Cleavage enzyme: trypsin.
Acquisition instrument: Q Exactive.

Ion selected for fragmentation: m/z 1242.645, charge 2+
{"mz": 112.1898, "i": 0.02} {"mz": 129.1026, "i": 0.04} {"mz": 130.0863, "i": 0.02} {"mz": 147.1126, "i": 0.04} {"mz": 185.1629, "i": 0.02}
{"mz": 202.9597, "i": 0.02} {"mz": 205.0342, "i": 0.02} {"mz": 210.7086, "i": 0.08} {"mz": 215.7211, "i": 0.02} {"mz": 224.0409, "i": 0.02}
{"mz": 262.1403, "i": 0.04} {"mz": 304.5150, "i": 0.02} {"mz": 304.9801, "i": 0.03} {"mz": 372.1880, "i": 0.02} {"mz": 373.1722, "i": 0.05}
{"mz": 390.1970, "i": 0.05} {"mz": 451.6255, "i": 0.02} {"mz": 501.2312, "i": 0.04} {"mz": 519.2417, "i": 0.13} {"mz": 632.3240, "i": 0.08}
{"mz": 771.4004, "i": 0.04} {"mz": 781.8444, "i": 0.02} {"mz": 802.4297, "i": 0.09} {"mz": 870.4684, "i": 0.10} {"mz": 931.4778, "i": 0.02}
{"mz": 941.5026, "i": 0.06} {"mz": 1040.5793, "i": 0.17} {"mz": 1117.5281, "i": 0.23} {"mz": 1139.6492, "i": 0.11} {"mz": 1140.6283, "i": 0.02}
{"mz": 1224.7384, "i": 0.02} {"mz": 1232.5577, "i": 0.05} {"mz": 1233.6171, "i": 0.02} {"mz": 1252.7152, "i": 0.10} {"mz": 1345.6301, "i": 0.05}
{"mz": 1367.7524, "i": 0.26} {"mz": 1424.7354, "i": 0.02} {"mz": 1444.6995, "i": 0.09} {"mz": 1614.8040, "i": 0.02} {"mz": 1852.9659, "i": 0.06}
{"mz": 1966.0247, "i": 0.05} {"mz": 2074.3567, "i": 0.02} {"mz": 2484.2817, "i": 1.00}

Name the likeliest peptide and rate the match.
1) AIDRSEVVAVVLDGEEGIIEQDK - 0.99

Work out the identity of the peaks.
129.1026: y1-H2O
130.0863: y1-NH3
147.1126: y1
262.1403: y2
372.1880: y3-H2O
373.1722: y3-NH3
390.1970: y3
501.2312: y4-H2O
519.2417: y4
632.3240: y5
771.4004: b7
802.4297: y7
870.4684: b8
931.4778: y8
941.5026: b9
1040.5793: b10
1117.5281: y10
1139.6492: b11
1232.5577: y11
1233.6171: p-H2O++
1252.7152: b12
1345.6301: y12
1367.7524: b13
1444.6995: y13
1614.8040: y15
1852.9659: b18
1966.0247: b19
2484.2817: p

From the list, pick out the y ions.
y1, y2, y3, y4, y5, y7, y8, y10, y11, y12, y13 and y15.

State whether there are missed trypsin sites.
Total missed: 1 (after R4).